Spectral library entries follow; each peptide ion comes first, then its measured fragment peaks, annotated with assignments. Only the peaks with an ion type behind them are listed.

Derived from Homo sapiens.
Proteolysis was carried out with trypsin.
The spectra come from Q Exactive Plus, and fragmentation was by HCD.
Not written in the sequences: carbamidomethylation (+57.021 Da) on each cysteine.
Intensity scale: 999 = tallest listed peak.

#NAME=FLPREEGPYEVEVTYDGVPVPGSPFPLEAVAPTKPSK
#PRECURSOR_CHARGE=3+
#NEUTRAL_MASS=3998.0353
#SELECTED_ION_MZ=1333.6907
ProductMz & Abundance & annotation \\
120.081 & 141 & imm(F) \\
129.102 & 134 & y1-18 \\
136.076 & 143 & imm(Y) \\
147.113 & 53 & y1 \\
155.081 & 72 & internal-GP \\
169.133 & 304 & internal-VP-28 \\
197.128 & 195 & internal-VP \\
201.123 & 90 & internal-VT \\
217.134 & 70 & internal-PF-28 \\
224.103 & 57 & internal-PGS-18 \\
229.118 & 101 & internal-EV \\
233.165 & 182 & a2 \\
234.144 & 51 & y2 \\
237.123 & 127 & internal-TY-28 \\
242.113 & 275 & internal-PGS \\
245.129 & 76 & internal-PF \\
261.160 & 92 & b2 \\
265.118 & 102 & internal-TY \\
279.097 & 58 & internal-YD \\
313.187 & 49 & y3-18 \\
327.203 & 162 & internal-PTK \\
331.197 & 524 & y3 \\
336.119 & 97 & internal-YDG \\
340.187 & 68 & internal-PLE \\
380.145 & 107 & internal-TYD \\
389.182 & 47 & internal-GSPF \\
398.241 & 58 & internal-APTK \\
411.224 & 84 & internal-PLEA \\
437.166 & 96 & internal-TYDG \\
438.235 & 81 & internal-PVPGS \\
459.293 & 50 & y4 \\
486.234 & 203 & internal-PGSPF \\
581.330 & 67 & internal-PLEAVA \\
609.793 & 174 & b10^2 \\
619.361 & 148 & y12^2 \\
655.345 & 47 & internal-PFPLEA \\
657.393 & 455 & y6 \\
659.323 & 108 & b11^2 \\
723.848 & 229 & b12^2 \\
728.430 & 289 & y7 \\
741.424 & 136 & y14^2 \\
772.398 & 170 & b6 \\
773.390 & 118 & b13^2 \\
784.937 & 62 & y15^2 \\
814.900 & 97 & b14-18^2 \\
823.905 & 89 & b14^2 \\
827.503 & 88 & y8 \\
852.977 & 110 & y17-18^2 \\
861.977 & 999 & y17^2 \\
896.923 & 50 & b15-17^2 \\
898.538 & 149 & y9 \\
960.036 & 189 & y19^2 \\
991.461 & 67 & b17^2 \\
1027.585 & 106 & y10 \\
1089.532 & 89 & b9 \\
1218.579 & 237 & b10 \\
1237.715 & 359 & y12 \\
1317.646 & 197 & b11 \\
1446.688 & 244 & b12 \\
1481.836 & 280 & y14 \\
1545.760 & 199 & b13 \\
1625.887 & 52 & y16 \\
1646.806 & 65 & b14 \\
1722.945 & 616 & y17 \\
1919.070 & 540 & y19 \\
1924.901 & 131 & b16 \\
1981.927 & 64 & b17 \\
2080.998 & 253 & b18 \\
2249.125 & 48 & a20 \\
2277.117 & 83 & b20 \\
Certainty: 99%

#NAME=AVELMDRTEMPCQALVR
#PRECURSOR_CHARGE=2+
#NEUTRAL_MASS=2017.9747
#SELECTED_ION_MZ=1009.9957
ProductMz & Abundance & annotation \\
143.118 & 128 & a2 \\
157.107 & 39 & y1-18 \\
158.093 & 65 & y1-17 \\
171.113 & 202 & b2 \\
175.119 & 740 & y1 \\
185.129 & 46 & internal-AL \\
215.139 & 43 & internal-EL-28 \\
229.118 & 37 & internal-VE \\
243.133 & 78 & internal-EL \\
257.161 & 78 & y2-17 \\
274.187 & 55 & y2 \\
300.156 & 249 & b3 \\
370.245 & 47 & y3-17 \\
386.150 & 113 & internal-PCQ \\
387.272 & 48 & y3 \\
413.240 & 94 & b4 \\
457.185 & 78 & internal-PCQA \\
458.309 & 47 & y4 \\
672.332 & 65 & y11-17^2 \\
680.845 & 999 & y11^2 \\
738.352 & 43 & y12^2 \\
815.407 & 108 & b7 \\
816.861 & 74 & b14^2 \\
826.431 & 43 & y7-17 \\
843.452 & 330 & y7 \\
860.421 & 275 & y14^2 \\
974.491 & 273 & y8 \\
1000.998 & 150 & p-18^2 \\
1001.489 & 238 & p-17^2 \\
1017.501 & 39 & a9 \\
1045.498 & 195 & b9 \\
1103.533 & 75 & y9 \\
1176.540 & 242 & b10 \\
1204.582 & 173 & y10 \\
1343.653 & 45 & y11-17 \\
1458.693 & 75 & y12-17 \\
1589.731 & 62 & y13-17 \\
1632.724 & 42 & b14 \\
1816.886 & 63 & a16 \\
1844.880 & 98 & b16 \\
Certainty: 99%

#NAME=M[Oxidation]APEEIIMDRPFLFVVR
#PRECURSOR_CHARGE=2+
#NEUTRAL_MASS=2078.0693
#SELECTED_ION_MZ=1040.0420
ProductMz & Abundance & annotation \\
120.081 & 47 & imm(F) \\
155.082 & 11 & b2-64 \\
157.108 & 10 & y1-18 \\
158.093 & 13 & y1-17 \\
175.119 & 169 & y1 \\
191.085 & 25 & a2 \\
219.080 & 13 & b2 \\
257.161 & 25 & y2-17 \\
274.187 & 11 & y2 \\
356.146 & 61 & internal-PEE \\
469.231 & 40 & internal-PEEI \\
510.222 & 13 & b5-64 \\
517.320 & 184 & y8^2 \\
574.215 & 11 & b5 \\
582.317 & 15 & internal-PEEII \\
623.304 & 19 & b6-64 \\
687.302 & 13 & b6 \\
736.389 & 12 & b7-64 \\
753.436 & 41 & y12^2 \\
817.957 & 35 & y13^2 \\
877.532 & 53 & y7 \\
931.005 & 40 & y15^2 \\
966.526 & 28 & y16^2 \\
982.450 & 11 & b9-64 \\
1008.045 & 999 & p-64^2 \\
1031.036 & 34 & p-18^2 \\
1131.634 & 19 & y9-17 \\
1138.561 & 12 & b10-64 \\
1262.674 & 32 & y10-17 \\
1375.762 & 30 & y11-17 \\
1488.838 & 14 & y12-17 \\
1840.971 & 14 & b16-64 \\
Certainty: 99%

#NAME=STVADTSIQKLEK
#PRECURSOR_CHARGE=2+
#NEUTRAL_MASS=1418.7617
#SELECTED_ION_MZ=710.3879
ProductMz & Abundance & annotation \\
129.103 & 999 & y1-18 \\
130.087 & 187 & y1-17 \\
143.118 & 80 & internal-VA-28 \\
147.113 & 270 & y1 \\
161.092 & 199 & a2 \\
171.077 & 264 & b2-18 \\
171.113 & 95 & internal-VA \\
173.129 & 101 & internal-TV-28 \\
183.113 & 67 & internal-TV-18 \\
189.087 & 426 & b2 \\
201.124 & 82 & internal-TV \\
215.139 & 119 & internal-LE-28 \\
217.082 & 46 & internal-DT \\
225.123 & 63 & internal-LE-18 \\
242.150 & 108 & internal-IQ \\
242.186 & 41 & internal-KL \\
243.135 & 40 & internal-LE \\
257.161 & 100 & internal-QK \\
258.145 & 196 & y2-18 \\
270.145 & 692 & b3-18 \\
276.156 & 164 & y2 \\
286.141 & 118 & internal-VAD \\
288.121 & 34 & internal-ADT \\
288.155 & 207 & b3 \\
329.183 & 38 & internal-SIQ \\
341.182 & 41 & b4-18 \\
359.194 & 74 & b4 \\
370.247 & 33 & internal-IQK \\
371.233 & 34 & y3-18 \\
387.189 & 70 & internal-TVAD \\
389.241 & 94 & y3 \\
456.208 & 33 & b5-18 \\
473.787 & 61 & y8^2 \\
474.221 & 35 & b5 \\
517.336 & 158 & y4 \\
531.298 & 57 & y9^2 \\
557.810 & 38 & y10-18^2 \\
566.815 & 140 & y10^2 \\
628.373 & 62 & y5-17 \\
645.398 & 114 & y5 \\
701.377 & 86 & p-18^2 \\
758.480 & 99 & y6 \\
845.513 & 154 & y7 \\
946.560 & 204 & y8 \\
1043.572 & 55 & y9-18 \\
1061.585 & 278 & y9 \\
1114.616 & 48 & y10-18 \\
1132.622 & 381 & y10 \\
1231.692 & 88 & y11 \\
Certainty: 99%

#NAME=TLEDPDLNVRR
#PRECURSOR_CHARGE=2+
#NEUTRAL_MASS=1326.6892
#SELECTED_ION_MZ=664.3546
ProductMz & Abundance & annotation \\
158.093 & 20 & y1-17 \\
175.119 & 189 & y1 \\
185.091 & 11 & internal-DP-28 \\
187.144 & 248 & a2 \\
197.128 & 14 & b2-18 \\
213.087 & 33 & internal-DP \\
215.139 & 119 & b2 \\
243.133 & 50 & internal-LE \\
326.172 & 13 & b3-18 \\
329.212 & 250 & y5^2 \\
344.181 & 15 & b3 \\
358.163 & 10 & internal-LED \\
426.248 & 18 & y7-18^2 \\
426.739 & 62 & y7-17^2 \\
435.252 & 999 & y7^2 \\
459.209 & 23 & b4 \\
483.306 & 12 & internal-LNVR \\
492.766 & 32 & y8^2 \\
527.307 & 18 & y4-17 \\
544.334 & 10 & y4 \\
557.288 & 18 & y9^2 \\
640.395 & 22 & y5-17 \\
657.417 & 52 & y5 \\
695.386 & 33 & internal-PDLNVR \\
755.417 & 14 & y6-17 \\
851.490 & 10 & y7-18 \\
852.470 & 62 & y7-17 \\
869.497 & 48 & y7 \\
967.497 & 22 & y8-17 \\
984.516 & 14 & y8 \\
1096.537 & 30 & y9-17 \\
1113.566 & 18 & y9 \\
1153.585 & 13 & b10 \\
Certainty: 99%